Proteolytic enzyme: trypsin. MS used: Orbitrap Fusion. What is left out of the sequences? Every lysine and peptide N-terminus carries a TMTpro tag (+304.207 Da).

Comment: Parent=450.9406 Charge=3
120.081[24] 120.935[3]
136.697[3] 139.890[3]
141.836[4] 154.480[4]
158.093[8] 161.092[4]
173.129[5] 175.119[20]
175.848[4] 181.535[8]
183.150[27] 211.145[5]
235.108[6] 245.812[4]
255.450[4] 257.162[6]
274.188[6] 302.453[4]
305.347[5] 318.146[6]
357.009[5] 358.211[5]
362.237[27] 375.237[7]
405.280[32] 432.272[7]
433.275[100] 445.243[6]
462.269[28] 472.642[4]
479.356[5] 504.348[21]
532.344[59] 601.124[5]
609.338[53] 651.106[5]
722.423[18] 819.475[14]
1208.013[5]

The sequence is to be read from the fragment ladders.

Precursor m/z 450.9406 at 3+ works out to 1349.800 Da neutral mass.

y ions: C-terminus first, starting mass water plus a proton (19.018):
y1 175.119: +156.101 = R
y2 274.188: +99.069 = V
y3 375.237: +101.049 = T
y4 462.269: +87.032 = S
y5 609.338: +147.069 = F
y6 722.423: +113.085 = L/I
y7 819.475: +97.052 = P
From the last y ion up to MH+: 531.33 = a mass that would fit A + R, or L/I + N, or Q + V, after taking off the terminal +304.21

b ions, from the N-terminus, starting at a proton (1.007):
b1 362.237: +361.230 = G with the terminal +304.21
b2 433.275: +71.038 = A
b3 532.344: +99.069 = V

Peptide match GAVPLFSTVR; calc. mass 1349.799 Da. Telling L from I takes more than these masses.

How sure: 99%
Matched peaks: 433.275 is b2 | 532.344 is b3 | 609.338 is y5 | 405.280 is a2 | 462.269 is y4 | 183.150 is internal PL-CO | 362.237 is b1 | 120.081 is immonium F | 504.348 is a3 | 175.119 is y1 | 722.423 is y6 | 819.475 is y7 | 158.093 is y1-NH3 | 375.237 is y3 | 257.162 is y2-NH3 | 445.243 is y4-NH3 | 235.108 is internal FS | 274.188 is y2 | 358.211 is y3-NH3 | 211.145 is internal PL